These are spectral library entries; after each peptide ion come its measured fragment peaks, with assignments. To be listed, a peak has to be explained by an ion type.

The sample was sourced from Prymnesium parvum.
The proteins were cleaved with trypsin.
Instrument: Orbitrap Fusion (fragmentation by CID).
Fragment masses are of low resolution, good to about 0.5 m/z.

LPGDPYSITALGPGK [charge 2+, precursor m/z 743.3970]
301.25 5 y3
355.18 2 a4
358.20 14 y4
383.22 45 b4
471.26 7 y5
542.36 6 y6
543.31 2 y6 13C
552.33 9 y11(2+)
615.41 2 a6
643.41 16 y7 or b6
677.94 2 y14-H2O(2+)
686.90 54 y14(2+)
702.40 2 a7
712.48 3 b7-H2O
730.38 3 b7
731.36 2 b7 13C
734.41 11 p-H2O(2+)
756.50 6 y8
843.52 17 y9
944.54 2 b9
1006.66 6 y10
1015.59 6 b10
1103.65 100 y11
1110.62 2 b11-H2O
1128.63 7 b11
1185.64 4 b12
1218.63 5 y12
1275.69 16 y13
1339.72 2 b14
Match probability: 99%

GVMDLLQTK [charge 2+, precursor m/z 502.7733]
147.09 3 y1
157.14 13 b2
230.20 3 y2-H2O
248.15 29 y2
288.16 13 b3
358.22 7 y3-H2O
376.23 52 y3
385.18 5 b4-H2O
403.20 8 b4
424.69 88 y7(2+)
489.32 58 y4
493.65 75 p-H2O(2+)
516.29 33 b5
602.41 17 y5
611.31 4 b6-H2O
629.38 47 b6
717.47 65 y6
718.45 3 y6 13C
757.41 29 b7
840.42 3 b8-H2O
848.48 100 y7
858.46 11 b8
Match probability: 99%